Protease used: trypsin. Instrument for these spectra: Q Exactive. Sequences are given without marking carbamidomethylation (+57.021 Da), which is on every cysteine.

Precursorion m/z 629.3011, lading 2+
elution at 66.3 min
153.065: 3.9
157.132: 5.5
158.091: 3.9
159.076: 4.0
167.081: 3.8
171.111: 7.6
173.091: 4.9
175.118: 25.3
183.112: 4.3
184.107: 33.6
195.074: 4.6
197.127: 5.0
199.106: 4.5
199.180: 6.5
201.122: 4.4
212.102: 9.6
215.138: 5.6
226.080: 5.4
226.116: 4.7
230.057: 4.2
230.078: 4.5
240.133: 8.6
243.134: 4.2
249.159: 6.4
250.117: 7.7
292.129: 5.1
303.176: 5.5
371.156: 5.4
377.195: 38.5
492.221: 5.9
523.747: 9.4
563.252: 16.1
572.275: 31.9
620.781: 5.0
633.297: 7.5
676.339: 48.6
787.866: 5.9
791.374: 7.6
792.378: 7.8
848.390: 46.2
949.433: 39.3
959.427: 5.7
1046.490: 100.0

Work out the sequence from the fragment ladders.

The 2+ precursor ion, m/z 629.3011, has neutral mass 1256.588 Da.

From a start of water plus a proton (19.018), the y ions read from the C-terminal end:
y1 175.118: +156.100 = R
y3 377.195: +202.077 = possibly A + M, or D + S, or T + T
y4 492.221: +115.026 = D
y5 563.252: +71.031 = A
y6 676.339: +113.087 = L/I
y7 791.374: +115.035 = D
y8 848.390: +57.016 = G
y9 949.433: +101.043 = T
y10 1046.490: +97.057 = P
Step from the last y ion to MH+: 211.10 = possibly N + P

These steps get as far as [211.10 Da]PTGDLAD[202.077 Da]R, leaving the gaps open. I and L are not distinguished.

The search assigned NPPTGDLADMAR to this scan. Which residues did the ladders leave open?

211.10: NP, 211.096 by calculation
202.077: MA, 202.078 by calculation
Whole peptide: calculated 1256.582 Da, measured 1256.588.

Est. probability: 0.99
What each peak is:
mz,ion
158.091,y1-NH3
159.076,int(TG)
171.111,int(PT-CO)
175.118,y1
184.107,a2
195.074,b2-NH3
199.106,int(PT)
212.102,b2
292.129,b3-NH3
371.156,int(PTGD)
377.195,y3
492.221,y4
523.747,y10^2
563.252,y5
572.275,y11^2
620.781,p-NH3^2
676.339,y6
791.374,y7
848.390,y8
949.433,y9
1046.490,y10